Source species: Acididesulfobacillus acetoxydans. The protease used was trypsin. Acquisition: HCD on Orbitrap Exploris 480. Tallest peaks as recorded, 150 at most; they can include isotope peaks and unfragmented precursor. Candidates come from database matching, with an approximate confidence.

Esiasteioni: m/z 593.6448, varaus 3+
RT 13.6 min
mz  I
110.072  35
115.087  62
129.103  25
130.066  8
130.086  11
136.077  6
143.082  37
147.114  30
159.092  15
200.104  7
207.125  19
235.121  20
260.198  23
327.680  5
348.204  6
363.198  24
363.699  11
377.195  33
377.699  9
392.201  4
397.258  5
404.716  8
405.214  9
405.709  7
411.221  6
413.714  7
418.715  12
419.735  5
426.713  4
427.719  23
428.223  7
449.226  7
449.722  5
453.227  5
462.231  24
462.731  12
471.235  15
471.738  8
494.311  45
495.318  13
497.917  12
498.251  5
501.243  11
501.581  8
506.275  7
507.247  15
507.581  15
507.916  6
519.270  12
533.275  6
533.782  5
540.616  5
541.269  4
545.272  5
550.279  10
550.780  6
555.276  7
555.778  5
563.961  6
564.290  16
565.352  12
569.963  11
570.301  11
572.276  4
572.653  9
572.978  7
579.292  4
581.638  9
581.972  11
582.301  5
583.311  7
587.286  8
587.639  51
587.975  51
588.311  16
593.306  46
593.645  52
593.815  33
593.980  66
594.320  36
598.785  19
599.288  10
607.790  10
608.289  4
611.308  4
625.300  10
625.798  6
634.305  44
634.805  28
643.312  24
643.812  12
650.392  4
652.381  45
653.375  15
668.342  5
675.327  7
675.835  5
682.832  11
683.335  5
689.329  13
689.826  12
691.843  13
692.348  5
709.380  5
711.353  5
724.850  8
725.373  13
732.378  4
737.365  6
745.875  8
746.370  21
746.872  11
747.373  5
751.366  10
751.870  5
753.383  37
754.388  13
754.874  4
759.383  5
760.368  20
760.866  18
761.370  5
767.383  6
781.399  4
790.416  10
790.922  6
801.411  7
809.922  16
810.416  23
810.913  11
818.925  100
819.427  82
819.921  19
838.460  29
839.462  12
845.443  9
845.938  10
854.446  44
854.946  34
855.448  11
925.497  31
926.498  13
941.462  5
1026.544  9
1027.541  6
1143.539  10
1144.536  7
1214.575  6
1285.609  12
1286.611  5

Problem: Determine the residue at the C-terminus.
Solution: It is lysine (K).

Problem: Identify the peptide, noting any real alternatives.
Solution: AAGYRPHTSWSAPHIK, probability 99%

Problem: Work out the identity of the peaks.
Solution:
m/z 147.114: y1
m/z 260.198: y2
m/z 397.258: y3
m/z 494.311: y4
m/z 565.352: y5
m/z 652.381: y6
m/z 838.460: y7
m/z 419.735: y7++
m/z 925.497: y8
m/z 1026.544: y9
m/z 790.416: y13++
m/z 818.925: y14++
m/z 854.446: y15++
m/z 569.963: y15+++
m/z 143.082: b2
m/z 200.104: b3
m/z 519.270: b5
m/z 753.383: b7
m/z 377.195: b7++
m/z 427.719: b8++
m/z 941.462: b9
m/z 471.235: b9++
m/z 1214.575: b11
m/z 607.790: b11++
m/z 1285.609: b12
m/z 643.312: b12++
m/z 691.843: b13++
m/z 760.368: b14++
m/z 129.103: y1-H2O
m/z 130.086: y1-NH3
m/z 411.221: y7-NH3++
m/z 809.922: y14-H2O++
m/z 810.416: y14-NH3++
m/z 845.443: y15-H2O++
m/z 845.938: y15-NH3++
m/z 418.715: b8-H2O++
m/z 462.231: b9-H2O++
m/z 555.276: b10-H2O++
m/z 598.785: b11-H2O++
m/z 634.305: b12-H2O++
m/z 682.832: b13-H2O++
m/z 751.366: b14-H2O++
m/z 115.087: a2
m/z 587.639: p-H2O+++
m/z 593.645: p+++
m/z 207.125: internal PH-CO
m/z 235.121: internal PH
m/z 348.204: internal PHI
m/z 110.072: Imm-H
m/z 136.077: Imm-Y
m/z 159.092: Imm-W
m/z 377.699: b7++ isotope
m/z 428.223: b8++ isotope
m/z 462.731: b9-H2O++ isotope
m/z 471.738: b9++ isotope
m/z 495.318: y4 isotope
m/z 555.778: b10-H2O++ isotope
m/z 570.301: y15+++ isotope
m/z 587.975: p-H2O+++ isotope
m/z 588.311: p-H2O+++ 2nd isotope
m/z 593.980: p+++ isotope
m/z 594.320: p+++ 2nd isotope
m/z 599.288: b11-H2O++ isotope
m/z 608.289: b11++ isotope
m/z 634.805: b12-H2O++ isotope
m/z 643.812: b12++ isotope
m/z 683.335: b13-H2O++ isotope
m/z 692.348: b13++ isotope
m/z 751.870: b14-H2O++ isotope
m/z 754.388: b7 isotope
m/z 760.866: b14++ isotope
m/z 761.370: b14++ 2nd isotope
m/z 790.922: y13++ isotope
m/z 810.913: y14-NH3++ isotope
m/z 819.427: y14++ isotope
m/z 819.921: y14++ 2nd isotope
m/z 839.462: y7 isotope
m/z 854.946: y15++ isotope
m/z 855.448: y15++ 2nd isotope
m/z 926.498: y8 isotope
m/z 1027.541: y9 isotope
m/z 1286.611: b12 isotope